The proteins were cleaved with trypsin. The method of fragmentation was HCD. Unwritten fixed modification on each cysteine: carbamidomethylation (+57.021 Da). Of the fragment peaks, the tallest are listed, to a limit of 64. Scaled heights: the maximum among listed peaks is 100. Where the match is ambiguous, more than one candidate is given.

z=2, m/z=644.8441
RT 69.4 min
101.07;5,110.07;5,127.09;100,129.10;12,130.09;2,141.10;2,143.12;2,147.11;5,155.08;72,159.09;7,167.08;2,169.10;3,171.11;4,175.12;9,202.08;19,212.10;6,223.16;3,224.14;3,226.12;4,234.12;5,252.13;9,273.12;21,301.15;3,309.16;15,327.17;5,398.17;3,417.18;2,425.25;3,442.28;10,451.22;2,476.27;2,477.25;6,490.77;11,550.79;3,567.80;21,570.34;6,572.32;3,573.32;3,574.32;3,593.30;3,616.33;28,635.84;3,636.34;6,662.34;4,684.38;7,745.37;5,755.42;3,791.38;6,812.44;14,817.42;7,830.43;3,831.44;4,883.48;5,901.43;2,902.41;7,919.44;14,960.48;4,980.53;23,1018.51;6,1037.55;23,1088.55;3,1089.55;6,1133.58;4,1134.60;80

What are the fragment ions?
y1 +R 175.12, y4 +PGL 442.28, y6 +GA 570.34, y7 +N 684.38, y8 +A 755.42, y9 +G 812.44, y10 +A 883.48, y11 +P 980.53, y11++ 490.77, y12 +G 1037.55, y13 +P 1134.60, y13++ 567.80, y14++ +P 616.33, b2 +GP 155.08, b3 +P 252.13, b4 +G 309.16, b6 +PA 477.25, y4-NH3 425.25, b3-H2O 234.12, a2 127.09, a3 224.14, precursor-H2O++ 635.84, precursor-NH3++ 636.34, internal-PA-CO 141.10, internal-GL-CO 143.12, internal-PA 169.10, internal-GL 171.11, internal-GPA 226.12

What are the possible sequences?
GPPGPAGANGAPGLR [0.99]